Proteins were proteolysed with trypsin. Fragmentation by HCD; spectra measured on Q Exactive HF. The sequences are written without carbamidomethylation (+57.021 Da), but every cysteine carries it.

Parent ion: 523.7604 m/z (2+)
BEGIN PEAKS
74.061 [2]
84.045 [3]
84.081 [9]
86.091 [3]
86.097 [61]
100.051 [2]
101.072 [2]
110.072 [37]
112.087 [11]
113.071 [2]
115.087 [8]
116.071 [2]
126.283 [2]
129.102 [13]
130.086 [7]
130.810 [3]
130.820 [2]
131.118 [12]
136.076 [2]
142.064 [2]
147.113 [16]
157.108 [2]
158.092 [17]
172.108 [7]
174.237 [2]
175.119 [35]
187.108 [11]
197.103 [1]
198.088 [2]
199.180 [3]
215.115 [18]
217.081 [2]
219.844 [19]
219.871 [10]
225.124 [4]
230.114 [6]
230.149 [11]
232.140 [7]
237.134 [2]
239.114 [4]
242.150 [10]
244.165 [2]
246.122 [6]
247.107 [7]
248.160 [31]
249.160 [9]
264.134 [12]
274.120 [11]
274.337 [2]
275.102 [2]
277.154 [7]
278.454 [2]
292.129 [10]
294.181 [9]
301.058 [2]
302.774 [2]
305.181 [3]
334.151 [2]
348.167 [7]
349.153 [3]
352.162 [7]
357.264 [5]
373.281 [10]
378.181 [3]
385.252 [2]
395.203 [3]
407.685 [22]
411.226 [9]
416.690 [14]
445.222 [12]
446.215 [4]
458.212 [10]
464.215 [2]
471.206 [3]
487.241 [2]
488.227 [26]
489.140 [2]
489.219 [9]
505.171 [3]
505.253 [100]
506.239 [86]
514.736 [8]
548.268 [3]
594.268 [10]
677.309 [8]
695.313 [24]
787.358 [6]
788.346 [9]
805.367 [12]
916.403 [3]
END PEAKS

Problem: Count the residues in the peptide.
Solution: A total of 9 residues.

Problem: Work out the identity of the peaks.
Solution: {"84.045": "imm E-H2O", "84.081": "imm K-NH3", "86.097": "imm L/I", "101.072": "imm Q", "129.102": "y1-H2O+", "130.086": "y1-NH3+", "147.113": "y1+", "225.124": "b2-NH3+", "242.150": "b2+", "305.181": "y3+", "458.212": "y8-H2O++", "548.268": "y5+", "677.309": "y6+", "787.358": "y7-H2O+", "788.346": "y7-NH3+", "805.367": "y7+", "916.403": "y8-NH3+"}

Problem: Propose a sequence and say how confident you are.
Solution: IQQENESAK [very high, 99%]

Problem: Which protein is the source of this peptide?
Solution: Kinesin heavy chain (Khc, P17210), residues 493 to 501.

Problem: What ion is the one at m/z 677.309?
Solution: At m/z 677.309: y6+, corresponding to the last 6 residues (ENESAK), charge 1+.

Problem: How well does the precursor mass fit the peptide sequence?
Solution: Error in ppm: +2.1 (calculated m/z 523.7593).